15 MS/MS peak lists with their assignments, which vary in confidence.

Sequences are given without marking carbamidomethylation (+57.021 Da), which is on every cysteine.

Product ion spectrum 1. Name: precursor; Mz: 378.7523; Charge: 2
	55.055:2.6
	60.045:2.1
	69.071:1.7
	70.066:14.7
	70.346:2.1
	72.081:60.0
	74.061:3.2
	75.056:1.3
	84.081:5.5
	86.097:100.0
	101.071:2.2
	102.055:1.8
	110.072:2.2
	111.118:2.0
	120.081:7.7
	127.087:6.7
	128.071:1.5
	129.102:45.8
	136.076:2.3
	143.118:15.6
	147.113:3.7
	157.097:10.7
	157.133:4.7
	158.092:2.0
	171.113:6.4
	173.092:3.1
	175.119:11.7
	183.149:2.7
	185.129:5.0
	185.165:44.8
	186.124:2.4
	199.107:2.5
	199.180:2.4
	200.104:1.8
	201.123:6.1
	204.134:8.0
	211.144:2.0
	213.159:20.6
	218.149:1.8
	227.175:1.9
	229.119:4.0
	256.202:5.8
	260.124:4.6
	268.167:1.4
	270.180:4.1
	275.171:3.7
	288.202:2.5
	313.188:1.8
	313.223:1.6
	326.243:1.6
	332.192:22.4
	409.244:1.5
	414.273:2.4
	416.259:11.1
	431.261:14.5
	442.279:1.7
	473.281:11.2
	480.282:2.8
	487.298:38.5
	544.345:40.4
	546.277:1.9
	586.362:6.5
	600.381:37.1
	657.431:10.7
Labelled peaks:
imm. V: 72.081
imm. K-NH3: 84.081
imm. L/I: 86.097
y1-H2O: 129.102
y1: 147.113
int. VG: 157.097
a2: 185.165
y2-H2O: 186.124
int. LL-CO: 199.180
y2: 204.134
b2: 213.159
int. LL: 227.175
int. LVG: 270.180
y3: 275.171
b3: 326.243
y4: 332.192
y5: 431.261
y6: 544.345
y7: 657.431
Rank 1: VLLVGAGK
Probability: 99%

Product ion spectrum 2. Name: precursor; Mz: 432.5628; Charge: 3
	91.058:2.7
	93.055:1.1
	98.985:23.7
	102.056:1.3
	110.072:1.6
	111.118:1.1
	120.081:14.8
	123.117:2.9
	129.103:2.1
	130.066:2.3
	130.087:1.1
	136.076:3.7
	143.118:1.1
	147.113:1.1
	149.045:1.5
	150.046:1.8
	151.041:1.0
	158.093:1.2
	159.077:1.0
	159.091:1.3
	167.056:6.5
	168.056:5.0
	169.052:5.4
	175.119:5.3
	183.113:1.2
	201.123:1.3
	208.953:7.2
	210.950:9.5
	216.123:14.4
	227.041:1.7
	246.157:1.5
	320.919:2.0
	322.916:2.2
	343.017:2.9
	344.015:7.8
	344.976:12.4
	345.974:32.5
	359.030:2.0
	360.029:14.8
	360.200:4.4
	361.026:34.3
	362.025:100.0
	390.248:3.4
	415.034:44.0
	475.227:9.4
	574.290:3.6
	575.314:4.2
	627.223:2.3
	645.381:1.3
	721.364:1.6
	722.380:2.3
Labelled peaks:
imm. E: 102.056
imm. F: 120.081
y1-NH3: 158.093
y1: 175.119
b2-NH3: 183.113
y3: 360.200
y4: 475.227
y5: 574.290
b5: 575.314
y6: 721.364
b6: 722.380
Rank 1: KAFEVFVDANR
Probability: 90%

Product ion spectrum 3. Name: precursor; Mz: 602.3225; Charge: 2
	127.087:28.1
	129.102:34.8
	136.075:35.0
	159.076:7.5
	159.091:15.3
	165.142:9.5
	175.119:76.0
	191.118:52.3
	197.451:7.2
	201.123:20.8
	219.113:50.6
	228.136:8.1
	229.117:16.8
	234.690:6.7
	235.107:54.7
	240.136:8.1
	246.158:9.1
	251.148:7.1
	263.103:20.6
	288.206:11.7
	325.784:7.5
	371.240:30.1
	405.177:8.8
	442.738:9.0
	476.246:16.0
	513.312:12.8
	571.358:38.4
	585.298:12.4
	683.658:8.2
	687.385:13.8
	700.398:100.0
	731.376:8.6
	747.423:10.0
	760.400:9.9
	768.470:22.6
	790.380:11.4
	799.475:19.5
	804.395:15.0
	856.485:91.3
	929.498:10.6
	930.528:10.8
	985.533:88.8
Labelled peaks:
y1: 175.119
a2: 191.118
int. SL: 201.123
b2: 219.113
int. VE: 229.117
y3: 371.240
b4: 405.177
y5: 571.358
y6: 700.398
y7: 799.475
y8: 856.485
y9: 985.533
Rank 1: FAEGVESLPVR
Probability: 99%

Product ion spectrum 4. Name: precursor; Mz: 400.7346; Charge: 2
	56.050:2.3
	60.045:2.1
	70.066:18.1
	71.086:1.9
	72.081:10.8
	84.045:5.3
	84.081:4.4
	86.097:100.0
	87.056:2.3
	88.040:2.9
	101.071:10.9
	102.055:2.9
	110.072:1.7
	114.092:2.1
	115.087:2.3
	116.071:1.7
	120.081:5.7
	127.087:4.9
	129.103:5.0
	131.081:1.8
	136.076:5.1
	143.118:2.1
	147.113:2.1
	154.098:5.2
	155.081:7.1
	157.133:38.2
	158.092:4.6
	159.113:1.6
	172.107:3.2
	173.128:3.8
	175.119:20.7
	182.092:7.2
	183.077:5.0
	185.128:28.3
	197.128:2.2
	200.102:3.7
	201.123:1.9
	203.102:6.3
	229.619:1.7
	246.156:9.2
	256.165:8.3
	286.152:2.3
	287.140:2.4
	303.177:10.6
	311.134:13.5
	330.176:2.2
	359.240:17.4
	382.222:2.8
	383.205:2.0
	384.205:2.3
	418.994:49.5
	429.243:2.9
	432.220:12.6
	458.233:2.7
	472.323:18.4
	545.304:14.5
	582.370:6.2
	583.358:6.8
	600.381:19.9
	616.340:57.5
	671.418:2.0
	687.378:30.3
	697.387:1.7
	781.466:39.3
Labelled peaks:
imm. E-H2O: 84.045
imm. L/I: 86.097
imm. Q: 101.071
imm. E: 102.055
a2: 157.133
y1-NH3: 158.092
y1: 175.119
b2: 185.128
b3: 256.165
y2-NH3: 286.152
y2: 303.177
y3: 432.220
y4: 545.304
y5: 616.340
y6: 687.378
Rank 1: LAALEQR
Probability: 90%
Alternatives: IAALEQR [5%]
These differ only by I and L, which have the same mass.

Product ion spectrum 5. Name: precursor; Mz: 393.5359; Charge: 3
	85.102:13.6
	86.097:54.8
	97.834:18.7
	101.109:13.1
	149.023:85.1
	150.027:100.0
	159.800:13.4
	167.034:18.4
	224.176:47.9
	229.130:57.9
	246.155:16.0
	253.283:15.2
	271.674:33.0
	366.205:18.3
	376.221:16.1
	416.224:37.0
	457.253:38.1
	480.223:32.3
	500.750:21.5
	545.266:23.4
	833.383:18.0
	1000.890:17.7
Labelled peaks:
imm. L/I: 86.097
b4 2+: 229.130
y2: 246.155
y4-CH4SO: 416.224
b4: 457.253
y4: 480.223
y5-CH4SO: 545.266
Rank 1: RKGDLESM(ox)AR
Probability: 90%

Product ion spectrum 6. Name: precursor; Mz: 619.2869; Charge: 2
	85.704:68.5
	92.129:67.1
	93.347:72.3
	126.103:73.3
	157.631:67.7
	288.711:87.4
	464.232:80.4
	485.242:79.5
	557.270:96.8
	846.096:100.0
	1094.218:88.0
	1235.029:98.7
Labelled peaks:
y4: 464.232
Rank 1: (ac)-M(ox)EALDRSMAR
Probability: 50%
Alternatives: (ac)-MEALDRSM(ox)AR [10%]
The doubt is over which residue is modified.

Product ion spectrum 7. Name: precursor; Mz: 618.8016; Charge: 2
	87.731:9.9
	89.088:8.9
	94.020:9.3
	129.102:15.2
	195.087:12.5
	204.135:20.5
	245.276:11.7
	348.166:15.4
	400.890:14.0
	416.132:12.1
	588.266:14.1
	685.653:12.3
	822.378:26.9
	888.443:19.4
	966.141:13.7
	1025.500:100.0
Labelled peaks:
y1-H2O: 129.102
int. HG: 195.087
y2: 204.135
y9: 888.443
y10: 1025.500
Rank 1: NPHGLNTSPDGK
Probability: 90%

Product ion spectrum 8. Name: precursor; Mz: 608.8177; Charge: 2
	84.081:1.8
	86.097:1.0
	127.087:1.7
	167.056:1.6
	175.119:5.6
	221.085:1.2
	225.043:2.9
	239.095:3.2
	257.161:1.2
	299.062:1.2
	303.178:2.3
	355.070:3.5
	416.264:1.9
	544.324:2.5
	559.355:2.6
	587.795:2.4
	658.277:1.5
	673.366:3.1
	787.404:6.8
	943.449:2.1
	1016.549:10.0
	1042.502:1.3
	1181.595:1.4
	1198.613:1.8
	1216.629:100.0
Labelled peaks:
imm. L/I: 86.097
y1: 175.119
y2-NH3: 257.161
y5: 559.355
b6: 658.277
b9: 943.449
y9: 1016.549
parent: 1216.629
Rank 1: AEGREDTAIVR
Probability: 90%

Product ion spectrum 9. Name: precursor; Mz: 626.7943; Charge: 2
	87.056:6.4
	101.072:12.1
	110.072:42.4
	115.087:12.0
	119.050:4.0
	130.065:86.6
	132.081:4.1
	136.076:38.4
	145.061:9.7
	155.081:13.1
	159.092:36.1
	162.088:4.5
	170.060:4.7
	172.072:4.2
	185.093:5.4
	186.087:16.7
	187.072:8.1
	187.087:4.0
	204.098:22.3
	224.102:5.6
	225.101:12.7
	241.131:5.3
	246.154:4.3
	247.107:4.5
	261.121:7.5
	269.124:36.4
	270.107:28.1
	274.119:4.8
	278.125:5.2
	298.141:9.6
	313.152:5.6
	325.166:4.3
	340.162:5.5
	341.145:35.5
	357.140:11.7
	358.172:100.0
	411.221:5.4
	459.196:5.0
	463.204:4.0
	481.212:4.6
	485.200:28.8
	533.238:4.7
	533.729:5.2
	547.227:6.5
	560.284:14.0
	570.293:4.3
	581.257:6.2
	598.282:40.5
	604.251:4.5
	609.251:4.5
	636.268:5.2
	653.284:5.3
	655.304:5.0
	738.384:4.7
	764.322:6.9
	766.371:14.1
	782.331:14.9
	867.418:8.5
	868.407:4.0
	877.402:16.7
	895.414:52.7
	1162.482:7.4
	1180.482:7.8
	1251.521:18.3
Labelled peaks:
imm. N: 87.056
imm. Q: 101.072
y2-H2O: 186.087
y2-NH3: 187.072
y2: 204.098
y3: 261.121
int. PGN: 269.124
int. PAE: 298.141
y4-H2O: 340.162
y4-NH3: 341.145
int. PSGD: 357.140
y4: 358.172
int. PSGDQ: 485.200
b6-NH3: 581.257
b6: 598.282
y7: 655.304
b8: 766.371
a9: 867.418
b9-H2O: 877.402
b9: 895.414
Rank 1: LPSGDQPAEPGNA
Probability: 90%

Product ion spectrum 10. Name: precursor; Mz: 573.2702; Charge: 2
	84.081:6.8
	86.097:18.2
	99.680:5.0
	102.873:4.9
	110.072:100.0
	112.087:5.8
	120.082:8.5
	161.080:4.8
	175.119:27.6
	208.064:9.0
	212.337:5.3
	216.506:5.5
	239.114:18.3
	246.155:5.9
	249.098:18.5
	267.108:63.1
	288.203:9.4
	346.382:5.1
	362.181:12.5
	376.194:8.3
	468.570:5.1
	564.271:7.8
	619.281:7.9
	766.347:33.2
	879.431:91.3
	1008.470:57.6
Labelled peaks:
imm. L/I: 86.097
imm. H: 110.072
imm. R-NH3: 112.087
imm. F: 120.082
y1: 175.119
a2: 239.114
b2-H2O: 249.098
b2: 267.108
b3-H2O: 362.181
y3: 376.194
y5: 619.281
y6: 766.347
y7: 879.431
y8: 1008.470
Rank 1: HELFNESNR
Probability: 99%

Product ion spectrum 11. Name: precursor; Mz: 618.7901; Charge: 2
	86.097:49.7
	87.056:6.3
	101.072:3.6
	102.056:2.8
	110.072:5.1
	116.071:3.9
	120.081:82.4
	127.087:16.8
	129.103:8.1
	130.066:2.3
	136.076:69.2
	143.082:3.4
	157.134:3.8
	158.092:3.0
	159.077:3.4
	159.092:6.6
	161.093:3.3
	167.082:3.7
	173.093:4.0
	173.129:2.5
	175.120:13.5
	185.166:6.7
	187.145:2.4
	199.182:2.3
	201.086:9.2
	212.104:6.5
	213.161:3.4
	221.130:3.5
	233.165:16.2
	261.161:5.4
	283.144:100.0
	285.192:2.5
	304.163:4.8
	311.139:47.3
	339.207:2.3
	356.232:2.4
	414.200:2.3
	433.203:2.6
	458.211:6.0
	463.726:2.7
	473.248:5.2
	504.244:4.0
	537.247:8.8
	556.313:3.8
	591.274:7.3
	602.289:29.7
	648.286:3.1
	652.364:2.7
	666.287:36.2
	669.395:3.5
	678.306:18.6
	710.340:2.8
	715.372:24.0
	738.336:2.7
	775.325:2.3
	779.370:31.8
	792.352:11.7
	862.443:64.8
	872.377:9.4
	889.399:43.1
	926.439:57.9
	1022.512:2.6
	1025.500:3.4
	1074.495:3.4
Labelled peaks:
imm. L/I: 86.097
imm. N: 87.056
imm. E: 102.056
imm. F: 120.081
imm. Y: 136.076
y1-NH3: 158.092
y1: 175.120
int. FL-CO: 233.165
int. FL: 261.161
a2: 283.144
b2: 311.139
b3: 458.211
y7 2+: 463.726
y4-CH4SO: 473.248
y4: 537.247
y5-CH4SO: 602.289
y5-H2O: 648.286
y5: 666.287
y6-CH4SO: 715.372
y6: 779.370
y7-CH4SO: 862.443
y7: 926.439
Rank 1: FYFLEM(ox)NTR
Probability: 60%
Alternatives: FYFIEM(ox)NTR [35%]
These differ only by I and L, which have the same mass.

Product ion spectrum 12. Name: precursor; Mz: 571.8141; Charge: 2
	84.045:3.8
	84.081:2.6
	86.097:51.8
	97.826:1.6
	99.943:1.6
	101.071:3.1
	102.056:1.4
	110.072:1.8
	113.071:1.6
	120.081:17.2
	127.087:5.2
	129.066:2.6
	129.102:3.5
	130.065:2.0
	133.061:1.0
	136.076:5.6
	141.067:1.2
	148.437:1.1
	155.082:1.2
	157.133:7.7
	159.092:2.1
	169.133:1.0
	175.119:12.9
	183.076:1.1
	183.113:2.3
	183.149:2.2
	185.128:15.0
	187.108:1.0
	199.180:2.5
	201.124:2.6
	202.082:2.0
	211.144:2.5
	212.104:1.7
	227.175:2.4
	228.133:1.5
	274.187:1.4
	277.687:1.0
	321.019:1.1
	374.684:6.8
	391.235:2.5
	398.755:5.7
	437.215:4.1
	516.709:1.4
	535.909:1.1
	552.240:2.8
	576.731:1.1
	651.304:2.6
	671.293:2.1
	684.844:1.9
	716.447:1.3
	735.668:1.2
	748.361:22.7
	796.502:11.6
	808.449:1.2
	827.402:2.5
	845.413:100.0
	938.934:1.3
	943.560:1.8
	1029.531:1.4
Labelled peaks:
imm. L/I: 86.097
imm. F: 120.081
a2: 157.133
y1: 175.119
int. LP-CO: 183.149
b2: 185.128
int. LP: 211.144
y6 2+: 374.684
y3: 437.215
y4: 552.240
y5: 651.304
y6: 748.361
y7-H2O: 827.402
y7: 845.413
y9: 1029.531
Rank 1: LALPPVDFDR
Probability: 99%

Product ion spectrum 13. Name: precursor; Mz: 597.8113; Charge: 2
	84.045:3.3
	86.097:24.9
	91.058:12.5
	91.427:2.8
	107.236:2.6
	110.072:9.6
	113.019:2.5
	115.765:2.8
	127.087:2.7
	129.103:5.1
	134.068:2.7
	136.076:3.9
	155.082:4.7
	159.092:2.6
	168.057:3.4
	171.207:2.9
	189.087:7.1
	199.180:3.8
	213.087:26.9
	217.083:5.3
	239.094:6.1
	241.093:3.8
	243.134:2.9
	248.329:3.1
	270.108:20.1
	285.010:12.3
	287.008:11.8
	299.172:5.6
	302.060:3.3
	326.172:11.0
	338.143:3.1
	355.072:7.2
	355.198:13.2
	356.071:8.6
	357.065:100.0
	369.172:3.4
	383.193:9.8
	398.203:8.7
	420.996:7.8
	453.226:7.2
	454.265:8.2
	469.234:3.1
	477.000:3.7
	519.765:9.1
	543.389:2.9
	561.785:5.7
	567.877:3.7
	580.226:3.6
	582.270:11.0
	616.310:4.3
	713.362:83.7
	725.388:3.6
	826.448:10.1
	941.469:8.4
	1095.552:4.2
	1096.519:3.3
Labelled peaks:
imm. E-H2O: 84.045
imm. L/I: 86.097
imm. H: 110.072
a2: 129.103
y2-H2O: 243.134
int. GPD: 270.108
int. PDL: 326.172
int. AHE: 338.143
b4: 369.172
int. GPDL: 383.193
y3: 398.203
int. PFAH: 453.226
y4: 469.234
y9 2+: 519.765
int. PFAHE: 582.270
y5: 616.310
y6: 713.362
y7: 826.448
y8: 941.469
y10: 1095.552
Rank 1: VGPDLPFAHEL
Probability: 99%

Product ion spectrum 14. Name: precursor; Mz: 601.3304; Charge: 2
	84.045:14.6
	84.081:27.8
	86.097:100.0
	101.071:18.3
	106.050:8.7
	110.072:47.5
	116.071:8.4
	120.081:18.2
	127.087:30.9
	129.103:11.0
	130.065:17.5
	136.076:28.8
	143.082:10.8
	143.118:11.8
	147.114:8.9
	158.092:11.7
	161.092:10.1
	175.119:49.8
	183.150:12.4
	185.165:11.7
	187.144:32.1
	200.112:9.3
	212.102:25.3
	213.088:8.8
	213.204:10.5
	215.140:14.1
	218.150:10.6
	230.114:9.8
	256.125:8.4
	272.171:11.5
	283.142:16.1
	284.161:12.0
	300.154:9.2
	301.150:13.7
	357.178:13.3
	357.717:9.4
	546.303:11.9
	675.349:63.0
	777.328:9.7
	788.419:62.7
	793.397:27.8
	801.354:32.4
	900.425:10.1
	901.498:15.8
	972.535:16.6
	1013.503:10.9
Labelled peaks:
imm. E-H2O: 84.045
imm. L/I: 86.097
a2: 101.071
y1-NH3: 158.092
y1: 175.119
b3-H2O: 212.102
b3: 230.114
b4-H2O: 283.142
b4: 301.150
y5: 546.303
y6: 675.349
y7: 788.419
y8: 901.498
y9: 972.535
Rank 1: AGTALLEVSQGR
Probability: 99%

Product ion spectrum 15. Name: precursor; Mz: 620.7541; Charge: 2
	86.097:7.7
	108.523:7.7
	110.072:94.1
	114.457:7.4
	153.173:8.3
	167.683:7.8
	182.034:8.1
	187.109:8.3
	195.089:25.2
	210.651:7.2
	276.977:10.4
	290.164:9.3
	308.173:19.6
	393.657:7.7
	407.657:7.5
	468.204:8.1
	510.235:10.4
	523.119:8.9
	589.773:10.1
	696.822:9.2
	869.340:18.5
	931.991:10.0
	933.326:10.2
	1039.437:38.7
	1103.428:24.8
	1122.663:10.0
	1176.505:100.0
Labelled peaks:
imm. L/I: 86.097
imm. H: 110.072
b2: 195.089
b3-H2O: 290.164
b3: 308.173
b4: 468.204
y7-CH4SO: 869.340
Rank 1: HGICAM(ox)CYGR
Probability: 90%

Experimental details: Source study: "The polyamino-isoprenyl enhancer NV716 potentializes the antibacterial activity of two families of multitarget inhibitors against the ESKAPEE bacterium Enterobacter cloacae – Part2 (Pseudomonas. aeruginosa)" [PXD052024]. Derived from Pseudomonas aeruginosa BWHPSA046. Enzyme used for proteolysis: trypsin. The mass spectrometer was Q Exactive Plus. These are deconvoluted peaks, so an ion of higher charge, the precursor included, can appear at its 1+ m/z.